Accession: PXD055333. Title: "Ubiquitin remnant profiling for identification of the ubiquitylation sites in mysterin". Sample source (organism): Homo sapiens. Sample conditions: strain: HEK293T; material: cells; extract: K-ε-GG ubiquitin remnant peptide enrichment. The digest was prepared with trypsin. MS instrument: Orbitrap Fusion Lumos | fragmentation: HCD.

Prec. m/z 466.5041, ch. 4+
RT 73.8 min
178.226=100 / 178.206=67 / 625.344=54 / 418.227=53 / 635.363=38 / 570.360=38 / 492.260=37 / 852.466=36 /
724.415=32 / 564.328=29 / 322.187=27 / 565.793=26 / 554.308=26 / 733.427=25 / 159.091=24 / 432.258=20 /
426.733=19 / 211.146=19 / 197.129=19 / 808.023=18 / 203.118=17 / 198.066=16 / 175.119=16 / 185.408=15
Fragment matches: 175.119 y1 +R | 554.308 y4 +HLE | 625.344 y5 +A | 724.415 y6 +V | 852.466 y7 +Q | 426.733 y7²⁺ | 492.260 y8²⁺ +M | 565.793 y9²⁺ +F | 570.360 b6 | 733.427 b7 +Y | 418.227 y7-NH3²⁺ | 322.187 int AHL
Interpretation: KALVTGYFMQVAHLER
Match probability: 99%
Modified residues: none; Chemical formula: C85H135N23O22S; Calculated monoisotopic mass: 1861.9873 Da; Mass error: +0.0 ppm; Share of listed intensity explained: 50%; Cleavages seen: 8 of 15; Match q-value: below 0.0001; From protein: ATP-dependent RNA helicase DHX15 (DHX15, O43143); Residues: 691-706; Organism: Homo sapiens; Neutral mass: 1861.987 Da; Stretches of unproven order: K1-G6, H13-E15